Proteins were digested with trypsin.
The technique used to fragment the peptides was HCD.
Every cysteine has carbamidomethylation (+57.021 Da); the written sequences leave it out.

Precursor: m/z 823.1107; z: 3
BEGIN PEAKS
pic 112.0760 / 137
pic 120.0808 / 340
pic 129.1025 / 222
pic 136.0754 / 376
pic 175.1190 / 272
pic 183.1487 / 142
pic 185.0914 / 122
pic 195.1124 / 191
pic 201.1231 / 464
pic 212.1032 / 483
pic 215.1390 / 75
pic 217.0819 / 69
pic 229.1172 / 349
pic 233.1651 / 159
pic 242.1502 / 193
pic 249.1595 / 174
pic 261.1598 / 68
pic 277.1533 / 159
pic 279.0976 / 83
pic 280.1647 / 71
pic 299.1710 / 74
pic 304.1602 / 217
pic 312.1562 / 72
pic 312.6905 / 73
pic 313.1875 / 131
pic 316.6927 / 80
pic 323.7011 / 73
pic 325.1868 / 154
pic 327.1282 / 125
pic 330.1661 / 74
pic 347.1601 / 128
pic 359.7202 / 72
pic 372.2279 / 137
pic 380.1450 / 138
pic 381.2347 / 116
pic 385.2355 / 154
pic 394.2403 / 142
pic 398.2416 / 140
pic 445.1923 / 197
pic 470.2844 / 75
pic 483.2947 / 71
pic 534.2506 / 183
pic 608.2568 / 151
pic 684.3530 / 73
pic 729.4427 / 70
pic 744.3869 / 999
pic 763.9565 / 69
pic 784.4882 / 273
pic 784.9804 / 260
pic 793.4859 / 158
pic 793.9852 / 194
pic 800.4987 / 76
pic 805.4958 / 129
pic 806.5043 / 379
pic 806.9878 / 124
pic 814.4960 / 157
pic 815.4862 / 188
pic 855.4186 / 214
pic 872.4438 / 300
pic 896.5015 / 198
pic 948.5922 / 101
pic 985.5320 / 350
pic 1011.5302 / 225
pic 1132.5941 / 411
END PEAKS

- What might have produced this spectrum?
  1. LPSKEELVDPNIFIQPITEER | 99%

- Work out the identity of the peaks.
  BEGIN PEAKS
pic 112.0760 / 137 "?"
pic 120.0808 / 340 "imm F"
pic 129.1025 / 222 "?"
pic 136.0754 / 376 "?"
pic 175.1190 / 272 "y1"
pic 183.1487 / 142 "a2"
pic 185.0914 / 122 "?"
pic 195.1124 / 191 "?"
pic 201.1231 / 464 "?"
pic 212.1032 / 483 "?"
pic 215.1390 / 75 "?"
pic 217.0819 / 69 "?"
pic 229.1172 / 349 "?"
pic 233.1651 / 159 "?"
pic 242.1502 / 193 "?"
pic 249.1595 / 174 "?"
pic 261.1598 / 68 "?"
pic 277.1533 / 159 "?"
pic 279.0976 / 83 "?"
pic 280.1647 / 71 "b3-H2O"
pic 299.1710 / 74 "?"
pic 304.1602 / 217 "y2"
pic 312.1562 / 72 "VDP internal"
pic 312.6905 / 73 "?"
pic 313.1875 / 131 "PSK internal"
pic 316.6927 / 80 "?"
pic 323.7011 / 73 "?"
pic 325.1868 / 154 "PNI internal"
pic 327.1282 / 125 "DPN internal"
pic 330.1661 / 74 "?"
pic 347.1601 / 128 "?"
pic 359.7202 / 72 "?"
pic 372.2279 / 137 "?"
pic 380.1450 / 138 "?"
pic 381.2347 / 116 "?"
pic 385.2355 / 154 "?"
pic 394.2403 / 142 "?"
pic 398.2416 / 140 "?"
pic 445.1923 / 197 "?"
pic 470.2844 / 75 "?"
pic 483.2947 / 71 "?"
pic 534.2506 / 183 "y4"
pic 608.2568 / 151 "?"
pic 684.3530 / 73 "b6"
pic 729.4427 / 70 "?"
pic 744.3869 / 999 "y6"
pic 763.9565 / 69 "?"
pic 784.4882 / 273 "?"
pic 784.9804 / 260 "?"
pic 793.4859 / 158 "?"
pic 793.9852 / 194 "?"
pic 800.4987 / 76 "?"
pic 805.4958 / 129 "?"
pic 806.5043 / 379 "?"
pic 806.9878 / 124 "?"
pic 814.4960 / 157 "?"
pic 815.4862 / 188 "?"
pic 855.4186 / 214 "y7-NH3"
pic 872.4438 / 300 "y7"
pic 896.5015 / 198 "b8"
pic 948.5922 / 101 "?"
pic 985.5320 / 350 "y8"
pic 1011.5302 / 225 "b9"
pic 1132.5941 / 411 "y9"
END PEAKS

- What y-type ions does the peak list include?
  y1, y2, y4, y6, y7, y8 and y9.

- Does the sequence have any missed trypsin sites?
  Yes, 1; the enzyme did not cut after K4.

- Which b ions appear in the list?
  b6, b8 and b9.

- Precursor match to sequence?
  The computed m/z is 823.1075; the error is therefore +3.9 ppm.